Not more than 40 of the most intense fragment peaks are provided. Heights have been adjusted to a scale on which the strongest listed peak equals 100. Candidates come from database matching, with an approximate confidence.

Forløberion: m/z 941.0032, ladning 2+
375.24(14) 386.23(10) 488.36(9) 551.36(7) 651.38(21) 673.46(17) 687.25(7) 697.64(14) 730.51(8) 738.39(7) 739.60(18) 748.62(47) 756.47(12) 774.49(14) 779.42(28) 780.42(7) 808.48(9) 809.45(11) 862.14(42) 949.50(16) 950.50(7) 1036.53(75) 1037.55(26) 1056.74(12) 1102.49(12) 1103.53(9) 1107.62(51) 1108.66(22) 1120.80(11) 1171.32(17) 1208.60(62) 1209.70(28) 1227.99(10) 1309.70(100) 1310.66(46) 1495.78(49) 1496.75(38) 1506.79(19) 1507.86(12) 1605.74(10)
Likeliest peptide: SAAGVK[Carboxymethyl]TTASGLQYIVEK
Confidence in the match: 0.75
Fragment assignments: y3 (375.24) | b5 (386.23) | y4 (488.36) | y5 (651.38) | b7 (673.46) | b14(2+) (697.64) | y13-H2O(2+) (739.60) | y13(2+) (748.62) | b8-H2O (756.47) | b8 (774.49) | y6 (779.42) | y6 M+1 (780.42) | y16(2+) (862.14) | y8 (949.50) | y8 M+1 (950.50) | y9 (1036.53) | y9 M+1 (1037.55) | b12 (1102.49) | b12 M+1 (1103.53) | y10 (1107.62) | y10 M+1 (1108.66) | y11 (1208.60) | y11 M+1 (1209.70) | y12 (1309.70) | y12 M+1 (1310.66) | y13 (1495.78) | y13 M+1 (1496.75) | b15 (1506.79) | b15 M+1 (1507.86) | b16 (1605.74)

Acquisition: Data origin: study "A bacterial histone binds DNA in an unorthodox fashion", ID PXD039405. Sample conditions: organism: Bdellovibrio bacteriovorus; material: cells; extract: sucrose gradient top fraction (soluble cytosolic proteins); method: LTQ Orbitrap Velos, CID, 120 min stepped gradient. For digestion, trypsin was used. The spectra were recorded with CID fragmentation. Fragments were measured at unit resolution, so match them within 0.5 m/z.